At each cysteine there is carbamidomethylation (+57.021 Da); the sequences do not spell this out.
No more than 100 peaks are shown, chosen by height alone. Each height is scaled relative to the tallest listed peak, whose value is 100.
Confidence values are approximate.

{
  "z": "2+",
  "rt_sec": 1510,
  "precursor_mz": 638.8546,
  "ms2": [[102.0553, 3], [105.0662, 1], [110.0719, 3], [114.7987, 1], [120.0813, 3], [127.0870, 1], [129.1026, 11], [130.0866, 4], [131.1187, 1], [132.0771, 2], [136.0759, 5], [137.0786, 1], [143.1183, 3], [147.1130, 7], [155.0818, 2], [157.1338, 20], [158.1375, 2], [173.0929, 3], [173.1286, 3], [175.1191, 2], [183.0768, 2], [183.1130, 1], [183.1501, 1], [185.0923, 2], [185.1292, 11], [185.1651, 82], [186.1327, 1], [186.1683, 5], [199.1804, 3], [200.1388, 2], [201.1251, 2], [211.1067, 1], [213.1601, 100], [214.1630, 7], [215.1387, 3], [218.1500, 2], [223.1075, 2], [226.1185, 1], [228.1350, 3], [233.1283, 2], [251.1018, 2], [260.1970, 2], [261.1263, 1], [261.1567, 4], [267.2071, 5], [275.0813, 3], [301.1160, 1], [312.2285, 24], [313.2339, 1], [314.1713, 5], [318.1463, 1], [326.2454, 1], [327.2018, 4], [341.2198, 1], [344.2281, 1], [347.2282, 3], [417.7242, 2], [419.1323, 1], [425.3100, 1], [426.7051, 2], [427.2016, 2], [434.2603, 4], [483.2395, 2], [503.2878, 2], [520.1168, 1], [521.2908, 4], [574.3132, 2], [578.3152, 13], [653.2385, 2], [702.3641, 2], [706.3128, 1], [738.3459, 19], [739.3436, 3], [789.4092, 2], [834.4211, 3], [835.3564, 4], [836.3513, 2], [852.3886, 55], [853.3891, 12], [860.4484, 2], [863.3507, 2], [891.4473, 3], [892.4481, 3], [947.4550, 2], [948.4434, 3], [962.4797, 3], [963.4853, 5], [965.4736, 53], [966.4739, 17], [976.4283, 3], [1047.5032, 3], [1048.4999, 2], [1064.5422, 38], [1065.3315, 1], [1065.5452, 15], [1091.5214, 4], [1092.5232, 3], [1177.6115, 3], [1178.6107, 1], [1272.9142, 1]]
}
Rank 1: VLVINCGSSSLK (0.99)
Chemical formula: C54H97N15O18S; Explained intensity: 76%; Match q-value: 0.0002; Observed mass: 1275.695 Da; Order taken from the database: V1-L2
Peak identities:
129.1026: y1-H2O+
130.0866: y1-NH3+
147.1130: y1+
173.1286: internal SL-CO
183.1130: internal SL-H2O
185.1651: a2+
186.1683: a2+ iso1
200.1388: internal IN-CO
201.1251: internal SL
213.1601: b2+
214.1630: b2+ iso1
228.1350: internal IN
260.1970: y2+
275.0813: internal NC
312.2285: b3+
313.2339: b3+ iso1
326.2454: internal LVI
327.2018: internal VIN
347.2282: y3+
419.1323: internal NCGS
425.3100: b4+
434.2603: y4+
483.2395: y9++
503.2878: y5-H2O+
521.2908: y5+
578.3152: y6+
738.3459: y7+
739.3436: y7+ iso1
835.3564: y8-NH3+
852.3886: y8+
853.3891: y8+ iso1
947.4550: y9-H2O+
948.4434: y9-NH3+
965.4736: y9+
966.4739: y9+ iso1
1064.5422: y10+
1065.5452: y10+ iso1

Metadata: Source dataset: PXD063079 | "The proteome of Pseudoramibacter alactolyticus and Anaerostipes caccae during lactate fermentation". The study's record names Anaerostipes caccae and Pseudoramibacter alactolyticus. Sample details: material: cells; time: mid-exponential phase. Digestion protease: trypsin. Fragment spectra were generated by HCD and measured on Q Exactive.